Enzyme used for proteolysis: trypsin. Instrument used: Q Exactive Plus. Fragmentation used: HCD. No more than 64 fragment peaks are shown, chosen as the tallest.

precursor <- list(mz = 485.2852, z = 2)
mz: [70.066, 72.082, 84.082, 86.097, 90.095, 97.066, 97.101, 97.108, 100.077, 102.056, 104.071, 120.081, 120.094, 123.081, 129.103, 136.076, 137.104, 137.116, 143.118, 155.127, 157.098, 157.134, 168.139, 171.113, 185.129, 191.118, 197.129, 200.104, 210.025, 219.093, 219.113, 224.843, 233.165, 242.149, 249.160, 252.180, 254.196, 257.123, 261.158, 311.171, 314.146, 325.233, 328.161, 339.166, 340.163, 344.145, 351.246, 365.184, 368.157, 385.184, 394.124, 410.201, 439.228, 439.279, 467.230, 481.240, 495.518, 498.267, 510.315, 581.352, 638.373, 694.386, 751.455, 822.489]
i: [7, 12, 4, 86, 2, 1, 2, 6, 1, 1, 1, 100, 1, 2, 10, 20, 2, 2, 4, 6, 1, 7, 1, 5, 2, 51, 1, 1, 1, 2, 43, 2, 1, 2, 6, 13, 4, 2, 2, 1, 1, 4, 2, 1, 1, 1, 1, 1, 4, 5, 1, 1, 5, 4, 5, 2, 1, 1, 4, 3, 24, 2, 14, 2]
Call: FALGAANAVK(+8)
Reliability: confident, 99%
Lower-ranked matches: none found
PTMs: a heavy SILAC label on K10
Formula: C38[13C]6H72N10[15N]2O12
Calculated mass: 968.5535 Da
Mass error: +2.5 ppm
Share of listed intensity explained: 75%
Bonds covered: 9 of 9
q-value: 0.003
Fragment matches:
imm(F): 120.081
imm(L/I): 86.097
a2: 191.118
b2: 219.113
y7: 638.373
y8: 751.455
imm(V): 72.082
internal AL-CO: 157.134
y1: 155.127
internal LG: 171.113
y5: 510.315
internal LG-CO: 143.118
y3: 325.233
y2: 254.196
y4: 439.279
y6: 581.352
y9: 822.489
internal AAN: 257.123
internal AANA: 328.161
y1-H2O: 137.116
internal AL: 185.129
internal ALG: 242.149
internal GAAN: 314.146
internal GAA: 200.104